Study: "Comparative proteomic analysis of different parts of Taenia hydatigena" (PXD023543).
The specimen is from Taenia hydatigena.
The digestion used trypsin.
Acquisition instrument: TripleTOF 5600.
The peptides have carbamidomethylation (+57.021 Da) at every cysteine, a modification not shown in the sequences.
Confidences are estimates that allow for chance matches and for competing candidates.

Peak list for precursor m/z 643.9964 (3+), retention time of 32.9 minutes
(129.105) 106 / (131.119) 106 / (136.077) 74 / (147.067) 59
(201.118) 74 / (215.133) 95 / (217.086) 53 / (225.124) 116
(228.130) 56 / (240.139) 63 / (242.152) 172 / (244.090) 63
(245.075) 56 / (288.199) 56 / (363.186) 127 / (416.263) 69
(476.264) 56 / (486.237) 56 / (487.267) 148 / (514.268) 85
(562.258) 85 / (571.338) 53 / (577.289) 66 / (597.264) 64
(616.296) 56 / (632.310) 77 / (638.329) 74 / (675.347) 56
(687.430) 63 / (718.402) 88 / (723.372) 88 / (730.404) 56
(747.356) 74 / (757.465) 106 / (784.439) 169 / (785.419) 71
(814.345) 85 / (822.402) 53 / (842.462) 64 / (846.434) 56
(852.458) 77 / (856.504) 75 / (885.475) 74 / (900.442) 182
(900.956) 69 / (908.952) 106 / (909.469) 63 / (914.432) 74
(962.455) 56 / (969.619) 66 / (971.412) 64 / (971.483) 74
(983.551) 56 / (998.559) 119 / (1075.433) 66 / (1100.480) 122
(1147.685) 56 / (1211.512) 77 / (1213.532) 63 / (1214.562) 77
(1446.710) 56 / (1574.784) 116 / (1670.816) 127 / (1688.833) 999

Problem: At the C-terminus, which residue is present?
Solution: That is lysine (K).

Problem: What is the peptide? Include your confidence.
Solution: LQNEVDRLEDELLSEK (confidence 0.99)

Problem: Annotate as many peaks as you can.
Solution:
m/z 1688.83: y(14)
m/z 900.44: y(15)-NH3++
m/z 242.15: b(2)
m/z 363.19: y(3)
m/z 1670.82: y(14)-H2O
m/z 1574.78: y(13)
m/z 225.12: b(2)-NH3
m/z 908.95: y(15)++
m/z 718.40: y(6)
m/z 723.37: y(12)++
m/z 638.33: parent-NH3+++
m/z 962.46: y(8)
m/z 476.26: y(4)
m/z 571.34: y(5)-H2O

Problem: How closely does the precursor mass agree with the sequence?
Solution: Expected m/z 643.9970; deviation -0.9 ppm.

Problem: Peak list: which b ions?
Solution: b2.

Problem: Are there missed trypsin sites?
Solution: 1 altogether: after R7.